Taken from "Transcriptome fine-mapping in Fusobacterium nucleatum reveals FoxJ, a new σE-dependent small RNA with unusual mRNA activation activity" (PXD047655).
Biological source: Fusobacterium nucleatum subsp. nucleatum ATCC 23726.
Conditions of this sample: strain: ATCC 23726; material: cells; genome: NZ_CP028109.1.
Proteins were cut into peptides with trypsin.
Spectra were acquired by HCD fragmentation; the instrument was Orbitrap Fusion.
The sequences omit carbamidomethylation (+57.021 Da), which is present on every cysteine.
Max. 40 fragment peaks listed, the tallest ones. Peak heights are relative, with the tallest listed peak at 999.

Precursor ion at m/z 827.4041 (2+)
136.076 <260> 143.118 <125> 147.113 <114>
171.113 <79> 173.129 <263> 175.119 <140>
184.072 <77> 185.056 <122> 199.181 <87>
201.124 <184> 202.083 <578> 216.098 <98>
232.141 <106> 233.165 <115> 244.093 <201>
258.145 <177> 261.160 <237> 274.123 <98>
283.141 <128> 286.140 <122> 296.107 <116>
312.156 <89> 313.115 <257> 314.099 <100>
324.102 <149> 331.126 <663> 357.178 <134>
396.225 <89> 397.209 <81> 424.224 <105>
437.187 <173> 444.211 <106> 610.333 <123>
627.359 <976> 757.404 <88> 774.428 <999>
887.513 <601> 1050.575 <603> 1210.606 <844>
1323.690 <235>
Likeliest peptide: NSEICYIFPANIGR
Confidence in the match: very high
Monoisotopic mass: 1652.7981 Da
Bond coverage: 9 of 13
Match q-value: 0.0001
Protein match: Molybdate ABC transporter substrate-binding protein (HMPREF0397_0574, D5RBI9)
Residues: 181-194
Protein's organism: Fusobacterium nucleatum
Observed mass: 1652.794 Da
Order not shown by the fragments: N1-S2, P9-I12
Labelled peaks:
* 136.076 = imm Y
* 143.118 = internal-IG-CO
* 171.113 = internal-IG
* 175.119 = y1
* 184.072 = b2-H2O
* 185.056 = b2-NH3
* 202.083 = b2
* 232.141 = y2
* 233.165 = internal-IF-CO
* 261.160 = internal-IF
* 274.123 = internal-IC
* 283.141 = internal-PAN
* 296.107 = internal-CY-CO
* 313.115 = b3-H2O
* 314.099 = b3-NH3
* 324.102 = internal-CY
* 331.126 = b3
* 396.225 = internal-PANI
* 424.224 = internal-YIF
* 437.187 = internal-ICY
* 444.211 = b4
* 610.333 = y6-NH3
* 627.359 = y6
* 757.404 = y7-NH3
* 774.428 = y7
* 887.513 = y8
* 1050.575 = y9
* 1210.606 = y10
* 1323.690 = y11